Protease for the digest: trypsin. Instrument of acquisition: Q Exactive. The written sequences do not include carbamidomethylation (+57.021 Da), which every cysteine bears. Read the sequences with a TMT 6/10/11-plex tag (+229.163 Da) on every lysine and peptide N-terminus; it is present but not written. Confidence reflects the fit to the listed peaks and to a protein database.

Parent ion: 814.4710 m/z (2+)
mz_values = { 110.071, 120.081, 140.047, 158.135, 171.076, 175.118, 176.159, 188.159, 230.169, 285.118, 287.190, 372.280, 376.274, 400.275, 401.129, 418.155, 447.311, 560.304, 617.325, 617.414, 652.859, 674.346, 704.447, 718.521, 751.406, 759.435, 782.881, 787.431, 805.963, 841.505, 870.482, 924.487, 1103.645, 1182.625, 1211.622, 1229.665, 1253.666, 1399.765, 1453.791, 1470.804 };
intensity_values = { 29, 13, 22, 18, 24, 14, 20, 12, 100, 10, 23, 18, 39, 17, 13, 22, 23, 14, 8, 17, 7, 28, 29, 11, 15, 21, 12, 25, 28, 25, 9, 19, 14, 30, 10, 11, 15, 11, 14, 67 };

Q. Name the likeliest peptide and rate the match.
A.
#1 GLCGGIHSGLAK, probability 99%

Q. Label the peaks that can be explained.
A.
mz,ion
230.169,intact tag
376.274,y1
704.447,y5
110.071,immonium H
674.346,b5
787.431,b6
841.505,y6
447.311,y2
287.190,b1
759.435,a6
924.487,b7
372.280,a2
400.275,b2
617.414,y4
560.304,b3
617.325,b4

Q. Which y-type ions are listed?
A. y1, y2, y4, y5 and y6.

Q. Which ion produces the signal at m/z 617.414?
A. m/z 617.414 is labelled y4, which refers to the last 4 residues (GLAK), charge 1+.